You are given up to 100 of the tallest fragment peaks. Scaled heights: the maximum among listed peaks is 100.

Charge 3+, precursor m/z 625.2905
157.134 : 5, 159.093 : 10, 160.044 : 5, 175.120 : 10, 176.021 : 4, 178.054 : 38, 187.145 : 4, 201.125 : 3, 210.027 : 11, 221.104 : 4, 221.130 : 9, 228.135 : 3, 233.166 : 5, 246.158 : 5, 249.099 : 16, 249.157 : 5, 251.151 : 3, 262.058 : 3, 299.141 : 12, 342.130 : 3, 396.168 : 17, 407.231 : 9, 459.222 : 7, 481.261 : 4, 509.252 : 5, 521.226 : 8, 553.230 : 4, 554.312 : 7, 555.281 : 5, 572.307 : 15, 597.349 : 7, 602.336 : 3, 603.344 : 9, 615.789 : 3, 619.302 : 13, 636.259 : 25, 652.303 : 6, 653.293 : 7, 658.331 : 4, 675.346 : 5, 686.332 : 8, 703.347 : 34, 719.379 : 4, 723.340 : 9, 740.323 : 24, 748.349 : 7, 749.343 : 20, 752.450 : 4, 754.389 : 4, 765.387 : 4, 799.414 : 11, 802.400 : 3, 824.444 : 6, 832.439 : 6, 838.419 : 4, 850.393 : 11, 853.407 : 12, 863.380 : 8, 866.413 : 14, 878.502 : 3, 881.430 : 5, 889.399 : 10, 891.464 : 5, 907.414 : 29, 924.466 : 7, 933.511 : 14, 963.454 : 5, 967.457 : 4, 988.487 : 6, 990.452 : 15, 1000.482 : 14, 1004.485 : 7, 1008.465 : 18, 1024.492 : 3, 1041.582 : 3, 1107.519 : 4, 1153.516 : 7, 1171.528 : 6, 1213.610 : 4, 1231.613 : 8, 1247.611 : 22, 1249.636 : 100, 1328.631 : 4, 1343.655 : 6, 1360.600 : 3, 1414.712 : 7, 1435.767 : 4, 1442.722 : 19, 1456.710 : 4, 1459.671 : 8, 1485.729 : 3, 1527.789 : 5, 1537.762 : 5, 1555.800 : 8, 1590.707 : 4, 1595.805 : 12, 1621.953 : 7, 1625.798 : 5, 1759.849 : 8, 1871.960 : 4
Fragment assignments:
- y1 +R, 175.120
- y4 +DC[Carbamidomethyl]W, 636.259
- y5 +L, 749.343
- y6 +T, 850.393
- y7 +G, 907.414
- y8 +T, 1008.465
- y9 +Y, 1171.528
- b4, 459.222
- b5 +I, 572.307
- b6 +M, 703.347
- b7 +Y, 866.413
- b8 +T, 967.457
- b9 +G, 1024.492
- y7-H2O, 889.399
- y8-H2O, 990.452
- y9-H2O, 1153.516
- b5-NH3, 555.281
- b10-H2O, 1107.519
- a7, 838.419
- imm. W, 159.093
Proposed sequence: K[Carbamidomethyl]GTDIMYTGTLDC[Carbamidomethyl]WR, toss-up, 40%; alternatively [Carbamidomethyl]-KGTDIMYTGTLDC[Carbamidomethyl]WR, long shot, 25%; alternatively KGTD[Carbamidomethyl]IMYTGTLDC[Carbamidomethyl]WR, long shot, 5%; alternatively something unlisted, long shot, 30%

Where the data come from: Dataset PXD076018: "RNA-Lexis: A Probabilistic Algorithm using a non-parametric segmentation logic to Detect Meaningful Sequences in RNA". Derived from Homo sapiens. Cleavage enzyme: trypsin. Instrument | Orbitrap Exploris 480. The software merged each recognised isotope cluster into one peak at charge 1.